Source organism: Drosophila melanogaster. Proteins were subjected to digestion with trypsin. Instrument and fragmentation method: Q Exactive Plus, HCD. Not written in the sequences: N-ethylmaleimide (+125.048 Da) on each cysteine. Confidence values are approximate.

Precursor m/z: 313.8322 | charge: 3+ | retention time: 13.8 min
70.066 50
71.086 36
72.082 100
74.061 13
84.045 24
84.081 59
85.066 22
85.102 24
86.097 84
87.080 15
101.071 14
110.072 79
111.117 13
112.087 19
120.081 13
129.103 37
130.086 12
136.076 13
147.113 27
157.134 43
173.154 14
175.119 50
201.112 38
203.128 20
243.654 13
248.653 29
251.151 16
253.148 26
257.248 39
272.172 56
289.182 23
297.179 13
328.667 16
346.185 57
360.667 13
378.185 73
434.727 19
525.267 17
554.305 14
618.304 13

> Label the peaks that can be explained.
[(70.066, "Imm-P"), (84.045, "Imm-Q-NH3"), (86.097, "Imm-L/I"), (101.071, "Imm-Q"), (110.072, "Imm-H"), (112.087, "Imm-R-NH3"), (157.134, "a2+"), (175.119, "y1+"), (272.172, "y2+"), (346.185, "y6-CH4SO++"), (378.185, "y6++"), (434.727, "y7++"), (554.305, "y5-CH4SO+"), (618.304, "y5+")]

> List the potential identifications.
AIHQM(+15.99)APR [near certain, 99%]